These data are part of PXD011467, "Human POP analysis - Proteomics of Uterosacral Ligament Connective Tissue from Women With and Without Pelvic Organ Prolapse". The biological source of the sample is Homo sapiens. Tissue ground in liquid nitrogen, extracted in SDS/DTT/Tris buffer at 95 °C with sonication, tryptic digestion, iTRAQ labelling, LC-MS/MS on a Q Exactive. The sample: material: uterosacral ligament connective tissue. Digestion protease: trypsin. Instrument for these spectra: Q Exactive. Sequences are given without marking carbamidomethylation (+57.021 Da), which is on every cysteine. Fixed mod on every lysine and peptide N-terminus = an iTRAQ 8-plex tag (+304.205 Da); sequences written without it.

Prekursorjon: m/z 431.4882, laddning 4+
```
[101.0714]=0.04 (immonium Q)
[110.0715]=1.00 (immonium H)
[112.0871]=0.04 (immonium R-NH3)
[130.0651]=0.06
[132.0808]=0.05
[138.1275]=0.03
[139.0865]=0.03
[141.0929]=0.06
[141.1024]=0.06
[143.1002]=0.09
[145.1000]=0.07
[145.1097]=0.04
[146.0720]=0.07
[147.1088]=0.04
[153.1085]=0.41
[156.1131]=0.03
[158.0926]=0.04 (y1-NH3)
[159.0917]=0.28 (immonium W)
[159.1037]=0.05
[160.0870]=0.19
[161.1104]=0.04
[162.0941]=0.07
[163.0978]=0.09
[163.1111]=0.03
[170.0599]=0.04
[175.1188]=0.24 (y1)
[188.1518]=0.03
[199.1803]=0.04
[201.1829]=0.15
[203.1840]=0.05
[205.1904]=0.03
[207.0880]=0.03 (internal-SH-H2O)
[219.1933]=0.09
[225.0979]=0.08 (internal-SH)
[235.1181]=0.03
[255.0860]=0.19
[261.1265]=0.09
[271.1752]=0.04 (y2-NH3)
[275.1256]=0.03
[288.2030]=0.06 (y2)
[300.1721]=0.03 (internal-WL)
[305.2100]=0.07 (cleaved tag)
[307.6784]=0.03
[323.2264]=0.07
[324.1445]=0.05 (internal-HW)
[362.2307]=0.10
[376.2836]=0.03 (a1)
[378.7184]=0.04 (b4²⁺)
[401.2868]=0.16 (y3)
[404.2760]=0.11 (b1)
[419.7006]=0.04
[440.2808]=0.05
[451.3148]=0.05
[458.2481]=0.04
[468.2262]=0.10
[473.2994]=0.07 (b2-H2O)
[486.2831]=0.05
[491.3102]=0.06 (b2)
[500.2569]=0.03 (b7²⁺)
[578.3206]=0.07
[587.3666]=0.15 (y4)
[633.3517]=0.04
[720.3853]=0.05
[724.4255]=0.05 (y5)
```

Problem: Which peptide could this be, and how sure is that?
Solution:
1) VSHQAGDHWLIR	99%